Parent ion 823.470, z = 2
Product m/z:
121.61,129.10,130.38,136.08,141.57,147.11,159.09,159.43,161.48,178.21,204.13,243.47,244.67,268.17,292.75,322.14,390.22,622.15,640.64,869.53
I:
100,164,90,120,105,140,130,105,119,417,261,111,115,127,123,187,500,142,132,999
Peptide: YGTIDVKPLGVIWGK
Reliability: strong, 90%
Close rivals: none
PTMs: none
Molecular formula: C79H124N18O20
Theoretical neutral mass: 1644.9239 Da
Share of listed intensity explained: 63%
Bond coverage: 5 of 14
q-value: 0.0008
Measured neutral mass: 1644.925 Da
Residues whose order the peaks leave open: Y1-T3, I4-K7, P8-I12
Ions assigned:
129.10: y1-H2O
136.08: imm. Y
147.11: y1
159.09: imm. W
204.13: y2
268.17: int PLG
322.14: b3
390.22: y3
869.53: y8

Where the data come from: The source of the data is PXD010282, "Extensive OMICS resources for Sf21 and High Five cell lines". Organisms in this study: Spodoptera frugiperda and Trichoplusia ni. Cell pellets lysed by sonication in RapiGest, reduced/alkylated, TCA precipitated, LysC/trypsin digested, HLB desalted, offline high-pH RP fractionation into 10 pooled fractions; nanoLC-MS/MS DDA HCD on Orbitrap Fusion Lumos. Recorded for this sample: strain: High Five; material: cells; extract: tryptic peptides, high pH reversed-phase prefractionated; method: MaxQuant Andromeda peak list, HCD FTMS. Digestion protease: trypsin. Fragment peaks have been charge-reduced to 1+ wherever their charge could be determined.